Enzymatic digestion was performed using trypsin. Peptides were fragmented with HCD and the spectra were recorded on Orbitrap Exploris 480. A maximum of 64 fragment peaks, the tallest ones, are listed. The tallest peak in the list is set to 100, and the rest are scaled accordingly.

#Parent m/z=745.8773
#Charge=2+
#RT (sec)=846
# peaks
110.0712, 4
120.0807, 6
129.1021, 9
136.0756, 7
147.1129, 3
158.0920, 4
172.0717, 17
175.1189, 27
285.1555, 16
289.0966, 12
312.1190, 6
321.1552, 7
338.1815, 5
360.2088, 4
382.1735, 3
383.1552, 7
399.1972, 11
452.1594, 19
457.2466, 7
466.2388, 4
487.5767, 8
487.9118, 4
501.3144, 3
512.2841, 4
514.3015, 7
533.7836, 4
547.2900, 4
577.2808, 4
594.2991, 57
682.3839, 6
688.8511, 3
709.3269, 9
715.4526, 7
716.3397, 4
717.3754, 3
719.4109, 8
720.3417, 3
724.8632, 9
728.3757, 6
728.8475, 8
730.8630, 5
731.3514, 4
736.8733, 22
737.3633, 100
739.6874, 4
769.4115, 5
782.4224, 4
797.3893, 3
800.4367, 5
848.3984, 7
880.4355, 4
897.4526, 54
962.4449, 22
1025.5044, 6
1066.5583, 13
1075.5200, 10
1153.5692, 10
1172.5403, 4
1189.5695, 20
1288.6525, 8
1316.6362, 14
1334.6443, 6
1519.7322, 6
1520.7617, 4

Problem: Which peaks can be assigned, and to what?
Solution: 737.36 is precursor-NH3^2 | 594.30 is y4 | 897.45 is b8 | 175.12 is y1 | 736.87 is precursor-H2O^2 | 962.44 is y7-NH3 | 1189.57 is y9-NH3 | 172.07 is b2 | 285.16 is b3 | 1316.64 is b11 | 399.20 is b4 | 1075.52 is y8-NH3 | 1153.57 is b10 | 709.33 is y5 | 321.16 is y2-NH3 | 848.40 is y6-NH3 | 136.08 is Imm-Y | 1025.50 is b9 | 338.18 is y2 | 782.42 is b7 | 577.28 is b10^2 | 158.09 is y1-NH3 | 880.44 is b8-NH3 | 466.24 is y3 | 512.28 is b5 | 688.85 is y11^2 | 382.17 is b4-NH3

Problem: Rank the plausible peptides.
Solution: {"NGLNINRDQQYR": 0.99}

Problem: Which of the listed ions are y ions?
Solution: y1, y2, y3, y4, y5 and y11.